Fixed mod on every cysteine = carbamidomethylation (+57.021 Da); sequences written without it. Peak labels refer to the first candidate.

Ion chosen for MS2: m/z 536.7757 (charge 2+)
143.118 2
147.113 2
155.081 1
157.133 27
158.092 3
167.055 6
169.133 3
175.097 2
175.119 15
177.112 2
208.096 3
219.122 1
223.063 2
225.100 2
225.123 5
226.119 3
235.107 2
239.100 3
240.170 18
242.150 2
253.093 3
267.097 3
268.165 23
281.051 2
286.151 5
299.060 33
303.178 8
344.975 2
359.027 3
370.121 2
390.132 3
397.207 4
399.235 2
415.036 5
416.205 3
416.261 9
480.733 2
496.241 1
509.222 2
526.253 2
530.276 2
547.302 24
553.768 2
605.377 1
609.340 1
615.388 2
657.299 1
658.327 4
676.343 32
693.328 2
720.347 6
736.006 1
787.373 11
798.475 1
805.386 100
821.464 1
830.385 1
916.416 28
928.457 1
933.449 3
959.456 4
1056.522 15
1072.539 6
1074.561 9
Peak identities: 175.119 -> y1, 303.178 -> y2, 416.261 -> y3, 547.302 -> y4, 676.343 -> y5, 805.386 -> y6, 933.449 -> y7, 268.165 -> b2, 397.207 -> b3, 526.253 -> b4, 158.092 -> y1-NH3, 286.151 -> y2-NH3, 399.235 -> y3-NH3, 530.276 -> y4-NH3, 658.327 -> y5-H2O, 787.373 -> y6-H2O, 916.416 -> y7-NH3, 509.222 -> b4-NH3, 240.170 -> a2, 1072.539 -> precursor, 242.150 -> int LQ, 390.132 -> int EEM
Leading candidate: [Delta:H(2)C(2)]-LQEEMLQR (good, 85%)
Calculated monoisotopic mass: 1071.5383 Da
Protein: Vimentin (VIM, P08670)
Location: 189-196
Organism: Homo sapiens

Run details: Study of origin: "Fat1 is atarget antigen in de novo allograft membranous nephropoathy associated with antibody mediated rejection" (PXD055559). The analysed material came from Homo sapiens. Sample details: material: kidney allograft glomeruli (laser-microdissected, FFPE). Proteolysis was carried out with trypsin. Spectra from Q Exactive.